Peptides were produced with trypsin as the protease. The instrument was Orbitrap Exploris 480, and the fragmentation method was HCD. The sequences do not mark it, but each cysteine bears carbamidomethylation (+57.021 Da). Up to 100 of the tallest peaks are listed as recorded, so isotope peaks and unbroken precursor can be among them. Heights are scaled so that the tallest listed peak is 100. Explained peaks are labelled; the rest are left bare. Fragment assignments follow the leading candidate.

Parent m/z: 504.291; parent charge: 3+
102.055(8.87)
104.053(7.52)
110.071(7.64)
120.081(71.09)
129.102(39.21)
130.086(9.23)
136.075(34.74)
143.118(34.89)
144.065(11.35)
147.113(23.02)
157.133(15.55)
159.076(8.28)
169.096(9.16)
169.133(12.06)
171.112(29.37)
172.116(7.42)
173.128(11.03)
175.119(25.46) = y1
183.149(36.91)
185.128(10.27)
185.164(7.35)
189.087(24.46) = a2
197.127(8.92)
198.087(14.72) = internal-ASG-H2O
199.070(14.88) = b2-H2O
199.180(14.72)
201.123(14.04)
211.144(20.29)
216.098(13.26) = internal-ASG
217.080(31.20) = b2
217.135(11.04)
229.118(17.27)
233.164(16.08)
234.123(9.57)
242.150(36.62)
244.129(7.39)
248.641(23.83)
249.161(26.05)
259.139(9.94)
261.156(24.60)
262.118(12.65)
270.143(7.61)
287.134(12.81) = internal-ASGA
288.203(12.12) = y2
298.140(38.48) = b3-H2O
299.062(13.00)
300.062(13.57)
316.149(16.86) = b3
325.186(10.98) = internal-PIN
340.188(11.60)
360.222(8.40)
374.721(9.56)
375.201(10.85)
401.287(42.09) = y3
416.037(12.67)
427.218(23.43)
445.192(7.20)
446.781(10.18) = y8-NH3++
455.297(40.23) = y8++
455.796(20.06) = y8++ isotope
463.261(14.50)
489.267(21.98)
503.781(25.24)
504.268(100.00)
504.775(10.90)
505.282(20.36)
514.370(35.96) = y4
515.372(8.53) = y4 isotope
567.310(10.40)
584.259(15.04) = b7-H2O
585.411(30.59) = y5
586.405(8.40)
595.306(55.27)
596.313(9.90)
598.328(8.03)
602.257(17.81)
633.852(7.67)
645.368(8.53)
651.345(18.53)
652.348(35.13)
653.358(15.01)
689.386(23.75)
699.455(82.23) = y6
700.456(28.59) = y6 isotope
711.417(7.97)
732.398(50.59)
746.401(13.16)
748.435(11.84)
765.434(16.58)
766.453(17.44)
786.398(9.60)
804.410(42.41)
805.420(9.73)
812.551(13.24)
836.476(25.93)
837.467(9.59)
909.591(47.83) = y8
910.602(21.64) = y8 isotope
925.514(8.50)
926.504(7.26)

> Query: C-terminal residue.
R, that is, arginine.

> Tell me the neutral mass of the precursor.
1509.851 Da, where the mass equals 3 times (m/z − 1.00728).

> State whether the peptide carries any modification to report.
Negative.

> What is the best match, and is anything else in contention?
DTVASGAPINAILLR - 99%

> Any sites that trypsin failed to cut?
None present.